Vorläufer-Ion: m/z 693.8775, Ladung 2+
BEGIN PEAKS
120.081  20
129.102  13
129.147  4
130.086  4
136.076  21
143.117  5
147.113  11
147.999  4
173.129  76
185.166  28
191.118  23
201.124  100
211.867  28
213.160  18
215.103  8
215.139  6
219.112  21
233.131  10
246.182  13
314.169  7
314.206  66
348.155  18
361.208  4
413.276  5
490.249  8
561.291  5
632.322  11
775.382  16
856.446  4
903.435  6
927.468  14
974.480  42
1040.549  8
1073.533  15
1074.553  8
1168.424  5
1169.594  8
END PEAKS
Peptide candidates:
1) SILVAQE[Methyl]AAEDVK, probability 90%
Modifications: methylation on E7 | Chemical formula: C60H103N15O22 | Mass error: +0.2 ppm | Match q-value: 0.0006 | Source protein: Septum site-determining protein DivIVA (divIVA, P71021) | Position in protein: 70-82 | Order not shown by the fragments: S1-I2
Peak labels:
- 129.102: y1-H2O
- 130.086: y1-NH3
- 147.113: y1
- 173.129: a2
- 185.166: int(LV-CO)
- 201.124: b2
- 213.160: int(LV)
- 215.103: int(E[Methyl]A)
- 246.182: y2
- 314.206: b3
- 361.208: y3
- 413.276: b4
- 490.249: y4
- 561.291: y5
- 632.322: y6
- 775.382: y7
- 903.435: y8
- 974.480: y9
- 1073.533: y10
- 1169.594: y11-NH3

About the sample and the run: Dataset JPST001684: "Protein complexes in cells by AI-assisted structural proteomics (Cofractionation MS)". Organism(s): Bacillus subtilis subsp. subtilis str. 168. Proteins were proteolysed with trypsin. Tandem mass spectra were obtained on Q Exactive.